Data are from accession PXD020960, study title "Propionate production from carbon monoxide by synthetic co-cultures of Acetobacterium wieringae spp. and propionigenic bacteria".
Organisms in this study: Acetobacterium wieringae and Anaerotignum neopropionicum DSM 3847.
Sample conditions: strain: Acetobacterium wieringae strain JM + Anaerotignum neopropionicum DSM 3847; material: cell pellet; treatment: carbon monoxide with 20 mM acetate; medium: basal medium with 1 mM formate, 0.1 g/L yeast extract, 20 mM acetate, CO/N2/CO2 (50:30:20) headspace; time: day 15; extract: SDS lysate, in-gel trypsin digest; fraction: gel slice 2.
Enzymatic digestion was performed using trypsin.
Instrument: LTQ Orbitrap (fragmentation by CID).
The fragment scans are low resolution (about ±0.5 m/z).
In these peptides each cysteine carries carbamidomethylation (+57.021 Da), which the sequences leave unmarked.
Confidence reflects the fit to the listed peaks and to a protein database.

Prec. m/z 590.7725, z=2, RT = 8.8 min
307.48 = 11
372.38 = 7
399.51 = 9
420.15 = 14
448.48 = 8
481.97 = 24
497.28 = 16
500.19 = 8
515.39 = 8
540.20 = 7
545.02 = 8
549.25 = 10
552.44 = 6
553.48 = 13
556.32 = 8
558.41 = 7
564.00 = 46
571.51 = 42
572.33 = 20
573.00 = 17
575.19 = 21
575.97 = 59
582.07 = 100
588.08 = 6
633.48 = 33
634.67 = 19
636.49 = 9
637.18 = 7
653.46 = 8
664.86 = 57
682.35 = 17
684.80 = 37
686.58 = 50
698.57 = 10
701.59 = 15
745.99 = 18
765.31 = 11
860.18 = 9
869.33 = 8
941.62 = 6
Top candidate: AETNESETTAK - 0.90
Mods: none
Calculated monoisotopic mass: 1179.5255 Da
Error: +4.2 ppm
Bonds covered: 4 of 10
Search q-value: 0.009
Source protein: ABC transporter substrate-binding protein (FXB42_03250, A0A5D0WUP1)
Position in protein: 25-35
Species: Acetobacterium wieringae
Order not fixed by the main ion series: A1-N4, T8-K11
Marked peaks: precursor-H2O²⁺ 582.07; y4 420.15; y7 765.31; y5 549.25; y6 636.49; b5 545.02